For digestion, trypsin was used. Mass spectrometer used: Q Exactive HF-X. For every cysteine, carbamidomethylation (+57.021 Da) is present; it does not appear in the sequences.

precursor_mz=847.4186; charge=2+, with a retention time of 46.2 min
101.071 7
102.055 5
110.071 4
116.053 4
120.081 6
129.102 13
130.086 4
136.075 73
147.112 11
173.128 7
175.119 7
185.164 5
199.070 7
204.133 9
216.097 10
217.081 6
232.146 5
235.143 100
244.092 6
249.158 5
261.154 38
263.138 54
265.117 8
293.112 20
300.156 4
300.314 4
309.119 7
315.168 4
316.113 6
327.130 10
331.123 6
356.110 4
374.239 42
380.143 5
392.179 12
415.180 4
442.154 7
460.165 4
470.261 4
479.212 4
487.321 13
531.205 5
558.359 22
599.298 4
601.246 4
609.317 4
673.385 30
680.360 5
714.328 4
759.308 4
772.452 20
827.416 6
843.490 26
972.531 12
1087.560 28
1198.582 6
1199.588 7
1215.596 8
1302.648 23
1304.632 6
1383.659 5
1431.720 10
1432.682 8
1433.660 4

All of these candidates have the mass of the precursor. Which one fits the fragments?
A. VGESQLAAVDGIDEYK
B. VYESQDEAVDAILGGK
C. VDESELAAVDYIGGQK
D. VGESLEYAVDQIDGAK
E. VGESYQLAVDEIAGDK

VYESQDEAVDAILGGK, candidate B. Count the b and y ions that match: 1 for A, 16 for B, 1 for C, 2 for D and 3 for E.

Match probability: 0.99
Ion assignments: [(147.112, "y1"), (204.133, "y2"), (261.154, "y3"), (374.239, "y4"), (487.321, "y5"), (558.359, "y6"), (673.385, "y7"), (772.452, "y8"), (843.490, "y9"), (972.531, "y10"), (1087.560, "y11"), (1302.648, "y13"), (263.138, "b2"), (392.179, "b3"), (479.212, "b4"), (1433.660, "b13"), (129.102, "y1-H2O"), (130.086, "y1-NH3"), (1198.582, "y12-NH3"), (235.143, "a2"), (199.070, "int ES-H2O"), (216.097, "int SQ"), (217.081, "int ES"), (244.092, "int QD"), (265.117, "int YE-CO"), (293.112, "int YE"), (300.156, "int EAV"), (316.113, "int DEA"), (331.123, "int SQD"), (380.143, "int YES"), (415.180, "int DEAV"), (460.165, "int ESQD"), (101.071, "Imm-Q"), (102.055, "Imm-E"), (136.075, "Imm-Y"), (1199.588, "y12-NH3 isotope")]